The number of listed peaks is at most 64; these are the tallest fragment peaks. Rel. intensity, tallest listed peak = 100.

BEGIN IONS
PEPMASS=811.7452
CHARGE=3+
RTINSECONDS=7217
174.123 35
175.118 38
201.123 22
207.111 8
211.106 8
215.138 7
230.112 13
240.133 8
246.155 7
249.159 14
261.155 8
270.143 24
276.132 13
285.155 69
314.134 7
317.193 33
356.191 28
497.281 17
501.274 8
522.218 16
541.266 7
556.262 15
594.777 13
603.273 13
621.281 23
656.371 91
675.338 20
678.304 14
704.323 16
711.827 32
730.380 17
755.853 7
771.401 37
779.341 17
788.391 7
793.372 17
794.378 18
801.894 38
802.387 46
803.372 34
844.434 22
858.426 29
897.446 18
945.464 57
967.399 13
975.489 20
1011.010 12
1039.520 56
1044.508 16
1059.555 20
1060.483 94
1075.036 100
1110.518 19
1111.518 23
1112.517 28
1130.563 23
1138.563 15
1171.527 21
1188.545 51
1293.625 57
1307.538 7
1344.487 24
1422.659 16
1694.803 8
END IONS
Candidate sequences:
1. (cam)-VQAGAGVVADSKPTAEYQETLNK, very weak, 30%
Measured neutral mass: 2432.214 Da
Fragment assignments: y2 261.155, PTA internal 270.143, b2 285.155, b3 356.191, YQET internal 522.218, b6 541.266, y16^2 897.446, y18^2 975.489, y19^2 1011.010, y20^2 1039.520, y21^2 1075.036, y22-NH3^2 1130.563, y11 1293.625, y15 1694.803

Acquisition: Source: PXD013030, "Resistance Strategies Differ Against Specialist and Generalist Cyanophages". Sample details: organism: Synechococcus; treatment: cyanophage infection. Peptides were generated by digestion with trypsin. Fragmentation by HCD; spectra measured on Q Exactive.